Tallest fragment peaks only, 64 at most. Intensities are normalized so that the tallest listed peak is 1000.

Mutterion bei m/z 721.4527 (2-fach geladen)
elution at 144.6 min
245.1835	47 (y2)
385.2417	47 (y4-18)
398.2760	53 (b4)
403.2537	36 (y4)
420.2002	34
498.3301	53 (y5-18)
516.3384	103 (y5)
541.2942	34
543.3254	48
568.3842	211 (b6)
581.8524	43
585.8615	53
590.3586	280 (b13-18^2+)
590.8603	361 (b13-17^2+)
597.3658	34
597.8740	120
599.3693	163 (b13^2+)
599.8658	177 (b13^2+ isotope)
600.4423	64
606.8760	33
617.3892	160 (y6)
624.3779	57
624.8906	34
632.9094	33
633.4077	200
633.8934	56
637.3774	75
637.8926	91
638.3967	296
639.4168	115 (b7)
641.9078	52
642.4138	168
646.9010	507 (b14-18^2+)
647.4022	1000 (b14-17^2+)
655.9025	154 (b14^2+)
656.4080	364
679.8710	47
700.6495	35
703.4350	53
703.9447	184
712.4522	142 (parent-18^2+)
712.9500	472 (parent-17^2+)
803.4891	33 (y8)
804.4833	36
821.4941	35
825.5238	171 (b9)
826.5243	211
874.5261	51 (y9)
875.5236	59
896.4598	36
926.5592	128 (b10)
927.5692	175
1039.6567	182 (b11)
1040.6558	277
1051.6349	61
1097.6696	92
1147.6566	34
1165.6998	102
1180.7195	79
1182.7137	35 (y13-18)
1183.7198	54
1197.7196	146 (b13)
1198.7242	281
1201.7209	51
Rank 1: KLGVGIASVTLGTLL (firm, 99%)
Modifications: none; Calculated mass: 1440.8916 Da; Error: -0.5 ppm; Intensity explained: 56%; Species: Staphylococcus aureus; Residues whose order the peaks leave open: K1-V4, G5-I6, S8-V9, G12-T13

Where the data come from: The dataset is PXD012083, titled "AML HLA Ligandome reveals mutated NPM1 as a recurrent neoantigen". Sample organism: Homo sapiens. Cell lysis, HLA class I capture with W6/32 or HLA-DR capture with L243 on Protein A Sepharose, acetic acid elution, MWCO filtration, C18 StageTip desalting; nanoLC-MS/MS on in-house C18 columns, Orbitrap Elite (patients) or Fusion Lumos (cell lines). Recorded for this sample: material: peripheral blood mononuclear cells; clinical group: acute myeloid leukemia; extract: HLA-bound peptides (immunoprecipitation). No protease digestion was performed before the peptides were measured. Peptide fragmentation: CID.